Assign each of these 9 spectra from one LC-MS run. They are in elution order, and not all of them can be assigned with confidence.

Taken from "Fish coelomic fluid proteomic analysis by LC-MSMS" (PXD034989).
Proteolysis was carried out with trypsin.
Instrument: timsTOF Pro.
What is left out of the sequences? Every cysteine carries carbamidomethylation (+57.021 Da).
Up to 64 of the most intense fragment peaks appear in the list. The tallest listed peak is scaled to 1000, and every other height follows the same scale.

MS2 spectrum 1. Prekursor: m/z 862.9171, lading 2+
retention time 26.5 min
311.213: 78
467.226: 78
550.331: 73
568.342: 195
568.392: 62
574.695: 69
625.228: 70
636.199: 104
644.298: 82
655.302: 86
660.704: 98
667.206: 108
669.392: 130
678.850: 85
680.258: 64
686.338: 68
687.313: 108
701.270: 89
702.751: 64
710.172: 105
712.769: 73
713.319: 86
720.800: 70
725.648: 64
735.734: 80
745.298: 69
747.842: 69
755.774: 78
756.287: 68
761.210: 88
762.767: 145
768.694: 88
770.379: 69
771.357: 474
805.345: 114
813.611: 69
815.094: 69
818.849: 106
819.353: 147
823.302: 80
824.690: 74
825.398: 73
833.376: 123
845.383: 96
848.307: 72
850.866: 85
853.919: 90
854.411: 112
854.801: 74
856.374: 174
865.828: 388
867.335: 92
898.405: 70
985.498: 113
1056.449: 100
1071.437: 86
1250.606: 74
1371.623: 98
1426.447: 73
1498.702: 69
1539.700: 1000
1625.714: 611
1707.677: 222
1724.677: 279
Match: GKPATLTCEYQVDSR [90%]
Share of listed intensity explained: 24%
Measured neutral mass: 1723.820 Da
Order not shown by the fragments: G1-K2, P3-A4, T5-L6, C8-R15
Identified fragments: 550.33 = b6-H2O, 568.34 = b6, 669.39 = b7, 713.32 = y12-NH3 2+, 825.40 = y14-H2O 2+, 853.92 = precursor-H2O 2+, 854.41 = precursor-NH3 2+, 1056.45 = y8, 1371.62 = y11, 1539.70 = y13

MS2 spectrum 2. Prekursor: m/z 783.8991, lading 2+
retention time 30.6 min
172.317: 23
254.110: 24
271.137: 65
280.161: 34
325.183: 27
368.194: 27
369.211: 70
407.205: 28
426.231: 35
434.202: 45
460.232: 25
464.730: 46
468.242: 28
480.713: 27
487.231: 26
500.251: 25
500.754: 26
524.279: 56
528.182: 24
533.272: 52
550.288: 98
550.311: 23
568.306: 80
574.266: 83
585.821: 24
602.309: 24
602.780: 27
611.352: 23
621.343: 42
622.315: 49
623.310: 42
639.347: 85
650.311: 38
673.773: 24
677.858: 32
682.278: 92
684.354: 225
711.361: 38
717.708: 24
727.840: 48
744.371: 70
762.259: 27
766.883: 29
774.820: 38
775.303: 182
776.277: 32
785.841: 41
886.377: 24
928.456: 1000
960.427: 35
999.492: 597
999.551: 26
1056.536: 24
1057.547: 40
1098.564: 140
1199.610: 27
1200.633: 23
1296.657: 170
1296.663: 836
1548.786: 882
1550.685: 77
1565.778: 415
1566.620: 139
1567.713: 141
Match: QAAPTVAPSGLGGGGGNR [99%]
Share of listed intensity explained: 54%
Measured neutral mass: 1565.784 Da
Order not shown by the fragments: Q1-A2, P8-S9, G10-L11, G14-R18
Identified fragments: 254.11 = b3-NH3, 271.14 = b3, 368.19 = b4, 369.21 = internal-APTV, 407.21 = y10-H2O 2+, 460.23 = y5, 464.73 = y11 2+, 500.25 = y12 2+, 500.75 = y12 2+ isotope, 550.29 = b6-H2O, 568.31 = b6, 574.27 = y7, 611.35 = a7, 621.34 = b7-H2O, 622.32 = b7-NH3, 639.35 = b7, 684.35 = y16 2+, 711.36 = y17-NH3 2+, 744.37 = y9, 928.46 = y11, 999.49 = y12, 1098.56 = y13, 1199.61 = y14, 1296.66 = y15

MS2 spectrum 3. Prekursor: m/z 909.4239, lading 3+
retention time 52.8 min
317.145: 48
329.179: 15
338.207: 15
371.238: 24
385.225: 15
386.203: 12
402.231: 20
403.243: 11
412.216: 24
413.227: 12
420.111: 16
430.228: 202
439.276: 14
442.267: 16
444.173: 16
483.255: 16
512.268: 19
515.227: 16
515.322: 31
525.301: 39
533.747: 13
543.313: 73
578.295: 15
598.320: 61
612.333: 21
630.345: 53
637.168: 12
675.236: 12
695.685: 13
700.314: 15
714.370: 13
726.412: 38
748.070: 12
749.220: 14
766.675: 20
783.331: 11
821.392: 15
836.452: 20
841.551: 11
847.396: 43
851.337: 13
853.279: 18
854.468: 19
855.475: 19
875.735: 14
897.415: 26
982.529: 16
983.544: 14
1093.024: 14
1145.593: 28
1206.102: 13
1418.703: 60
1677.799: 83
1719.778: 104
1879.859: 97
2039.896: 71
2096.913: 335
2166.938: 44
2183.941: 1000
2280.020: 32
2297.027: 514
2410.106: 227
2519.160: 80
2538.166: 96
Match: TSQLISGCSDCVSWYQQKPGEAPK [99%]
Share of listed intensity explained: 82%
Measured neutral mass: 2725.250 Da
Order not shown by the fragments: S9-D10, C11-V12, S13-W14, P19-K24
Identified fragments: 317.15 = b3, 329.18 = internal-SQL, 402.23 = a4, 412.22 = b4-H2O, 430.23 = b4, 442.27 = internal-SQLI, 483.26 = y5-H2O, 525.30 = b5-H2O, 543.31 = b5, 598.32 = y6, 612.33 = b6-H2O, 630.35 = b6, 726.41 = y7, 836.45 = y8-H2O, 847.40 = b8, 854.47 = y8, 855.48 = y8 isotope, 875.74 = y23 3+, 982.53 = y9, 1145.59 = y10, 1418.70 = y12, 1677.80 = y14, 1879.86 = y16, 2039.90 = y17, 2096.91 = y18, 2183.94 = y19, 2280.02 = y20-NH3, 2297.03 = y20, 2410.11 = y21, 2538.17 = y22

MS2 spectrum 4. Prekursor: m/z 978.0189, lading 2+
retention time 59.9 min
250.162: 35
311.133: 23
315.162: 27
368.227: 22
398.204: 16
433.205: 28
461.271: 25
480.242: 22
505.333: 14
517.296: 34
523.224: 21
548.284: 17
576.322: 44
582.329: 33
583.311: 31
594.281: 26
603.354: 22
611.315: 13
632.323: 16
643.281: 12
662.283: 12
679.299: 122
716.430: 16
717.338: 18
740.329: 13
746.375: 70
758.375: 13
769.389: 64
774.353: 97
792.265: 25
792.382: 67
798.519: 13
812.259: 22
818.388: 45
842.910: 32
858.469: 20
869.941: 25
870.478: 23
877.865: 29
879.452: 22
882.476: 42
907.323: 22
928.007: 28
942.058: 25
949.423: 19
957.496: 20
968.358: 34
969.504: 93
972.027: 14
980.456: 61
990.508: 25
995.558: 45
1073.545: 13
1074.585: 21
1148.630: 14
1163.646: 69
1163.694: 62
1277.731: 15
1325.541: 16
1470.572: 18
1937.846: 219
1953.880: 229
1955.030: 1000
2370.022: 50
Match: NTVYNSLPAIIHGNVNTK [90%]
Share of listed intensity explained: 49%
Measured neutral mass: 1954.023 Da
Order not shown by the fragments: N1-T2, Y4-S6, P8-A9, G13-N14, V15-K18
Identified fragments: 315.16 = b3, 461.27 = y4, 582.33 = y11 2+, 632.32 = y6, 662.28 = b6-NH3, 679.30 = b6, 769.39 = y7, 792.38 = b7, 870.48 = y16 2+, 882.48 = y8, 969.50 = precursor-NH3 2+, 995.56 = y9, 1073.55 = b10, 1163.65 = y11, 1955.03 = precursor

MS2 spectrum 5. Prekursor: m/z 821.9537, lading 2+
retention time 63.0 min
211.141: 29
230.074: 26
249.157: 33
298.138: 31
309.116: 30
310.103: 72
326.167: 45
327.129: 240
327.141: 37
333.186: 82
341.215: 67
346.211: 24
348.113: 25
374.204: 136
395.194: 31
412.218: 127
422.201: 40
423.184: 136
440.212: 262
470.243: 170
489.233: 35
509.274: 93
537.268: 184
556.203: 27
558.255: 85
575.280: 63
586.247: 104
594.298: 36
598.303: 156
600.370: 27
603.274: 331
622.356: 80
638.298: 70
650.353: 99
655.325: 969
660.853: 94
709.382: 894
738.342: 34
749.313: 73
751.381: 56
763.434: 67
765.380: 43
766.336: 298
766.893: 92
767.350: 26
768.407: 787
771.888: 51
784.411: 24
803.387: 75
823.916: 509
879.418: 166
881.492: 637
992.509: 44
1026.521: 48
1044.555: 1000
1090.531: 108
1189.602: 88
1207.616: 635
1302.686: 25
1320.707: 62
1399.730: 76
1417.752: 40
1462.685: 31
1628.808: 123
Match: VQIIVSSIAENDNLK [90%]
Share of listed intensity explained: 4%
Measured neutral mass: 1641.893 Da
Order not shown by the fragments: V1-I3, S6-I8, A9-K15
Identified fragments: 341.22 = b3, 803.39 = y7, 1090.53 = y10, 1189.60 = y11, 1302.69 = y12

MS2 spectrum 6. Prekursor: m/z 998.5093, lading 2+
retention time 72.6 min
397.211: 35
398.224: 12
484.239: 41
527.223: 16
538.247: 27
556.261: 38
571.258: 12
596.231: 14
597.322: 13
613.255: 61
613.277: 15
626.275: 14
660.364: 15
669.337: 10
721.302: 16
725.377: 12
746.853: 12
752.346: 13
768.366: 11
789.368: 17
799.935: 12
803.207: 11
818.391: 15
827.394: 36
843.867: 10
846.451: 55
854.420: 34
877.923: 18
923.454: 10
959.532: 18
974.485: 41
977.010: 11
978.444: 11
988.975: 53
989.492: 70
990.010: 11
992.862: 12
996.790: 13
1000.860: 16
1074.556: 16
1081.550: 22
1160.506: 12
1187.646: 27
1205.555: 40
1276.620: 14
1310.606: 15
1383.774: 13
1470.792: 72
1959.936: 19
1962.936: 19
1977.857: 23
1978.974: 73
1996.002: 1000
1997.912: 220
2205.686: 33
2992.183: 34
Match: (-17.03)-QANTQSPVLDISSQHFLK [90%]
Share of listed intensity explained: 15%
Measured neutral mass: 1995.004 Da
Order not shown by the fragments: Q1-T4, P7-V8, S12-K18
Identified fragments: 596.23 = b6-NH3, 613.26 = b6, 799.94 = y14 2+, 846.45 = y7, 959.53 = y8, 989.49 = precursor-H2O 2+, 990.01 = precursor-NH3 2+, 1074.56 = y9, 1187.65 = y10, 1383.77 = y12, 1470.79 = y13
Looks chimeric with: ELTTEIDNNIEQISSYK [z=2] - 397.21 = y3, 484.24 = y4, 597.32 = y5, 1081.55 = y9

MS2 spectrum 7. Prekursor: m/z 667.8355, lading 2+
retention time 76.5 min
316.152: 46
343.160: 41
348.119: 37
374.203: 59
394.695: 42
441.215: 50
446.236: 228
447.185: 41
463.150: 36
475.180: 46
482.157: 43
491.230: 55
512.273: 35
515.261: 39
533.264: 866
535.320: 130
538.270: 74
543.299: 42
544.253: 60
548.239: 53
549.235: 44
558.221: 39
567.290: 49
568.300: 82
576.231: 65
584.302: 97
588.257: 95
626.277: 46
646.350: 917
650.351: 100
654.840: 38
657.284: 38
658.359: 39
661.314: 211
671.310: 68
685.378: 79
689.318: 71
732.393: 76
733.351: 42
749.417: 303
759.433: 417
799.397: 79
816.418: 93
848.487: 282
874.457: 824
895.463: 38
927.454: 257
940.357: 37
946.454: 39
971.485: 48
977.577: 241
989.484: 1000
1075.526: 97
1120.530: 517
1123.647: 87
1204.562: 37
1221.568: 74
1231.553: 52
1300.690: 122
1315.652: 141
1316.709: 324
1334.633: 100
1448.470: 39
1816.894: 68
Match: LTMDDLLSGVDR [99%]
Share of listed intensity explained: 57%
Measured neutral mass: 1333.656 Da
Order not shown by the fragments: V10-R12
Identified fragments: 348.12 = internal-TMD, 446.24 = y4, 463.15 = internal-TMDD, 475.18 = internal-MDDL, 515.26 = y5-H2O, 533.26 = y5, 548.24 = a5, 558.22 = b5-H2O, 576.23 = b5, 646.35 = y6, 671.31 = b6-H2O, 689.32 = b6, 759.43 = y7, 874.46 = y8, 946.45 = b9, 971.49 = y9-H2O, 989.48 = y9, 1120.53 = y10, 1204.56 = y11-NH3, 1221.57 = y11

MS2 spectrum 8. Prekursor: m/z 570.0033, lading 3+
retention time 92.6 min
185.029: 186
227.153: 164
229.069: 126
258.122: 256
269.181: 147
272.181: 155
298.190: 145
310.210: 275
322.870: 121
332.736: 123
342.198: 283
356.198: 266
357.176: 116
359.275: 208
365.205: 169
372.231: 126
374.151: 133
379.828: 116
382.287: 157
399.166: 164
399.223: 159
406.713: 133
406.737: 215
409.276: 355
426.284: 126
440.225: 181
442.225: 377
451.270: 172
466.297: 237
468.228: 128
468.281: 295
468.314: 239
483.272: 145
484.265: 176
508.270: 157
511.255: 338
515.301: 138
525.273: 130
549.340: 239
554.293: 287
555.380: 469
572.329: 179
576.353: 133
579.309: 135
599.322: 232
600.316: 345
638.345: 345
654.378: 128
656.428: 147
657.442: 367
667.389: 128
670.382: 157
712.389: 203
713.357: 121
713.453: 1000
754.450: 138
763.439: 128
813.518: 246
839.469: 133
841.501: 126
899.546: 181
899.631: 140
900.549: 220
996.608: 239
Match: WLLDALPSVGTPVIVK [45%]; alternatively WILDALPSVGTPVIVK [45%]
Measured neutral mass: 1706.988 Da
Identified fragments for the leading candidate: 272.18 = a2, 555.38 = y5, 599.32 = b5, 656.43 = y6, 712.39 = b6, 713.45 = y7, 899.55 = y9, 996.61 = y10

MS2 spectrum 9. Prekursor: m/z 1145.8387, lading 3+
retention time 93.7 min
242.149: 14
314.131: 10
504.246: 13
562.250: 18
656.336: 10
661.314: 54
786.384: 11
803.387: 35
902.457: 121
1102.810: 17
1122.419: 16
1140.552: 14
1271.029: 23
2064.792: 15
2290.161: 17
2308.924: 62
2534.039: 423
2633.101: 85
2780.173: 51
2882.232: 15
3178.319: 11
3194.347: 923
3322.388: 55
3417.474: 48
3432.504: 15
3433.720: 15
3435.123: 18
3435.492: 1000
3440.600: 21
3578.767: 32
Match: IQPDTTFVPQPFSPDMFHLDPDMCDMEPK [90%]
Share of listed intensity explained: 92%
Measured neutral mass: 3434.494 Da
Order not shown by the fragments: P3-T6, P9-Q10, P11-F12, S13-D20, P21-D25, M26-K29
Identified fragments: 242.15 = b2, 314.13 = internal-PDT, 504.25 = y4, 562.25 = internal-PDTTF, 661.31 = internal-PDTTFV, 803.39 = b7, 902.46 = b8, 1122.42 = y9, 2064.79 = y17, 2308.92 = y19, 2534.04 = y21, 2633.10 = y22, 2780.17 = y23, 3194.35 = y27, 3322.39 = y28, 3435.49 = precursor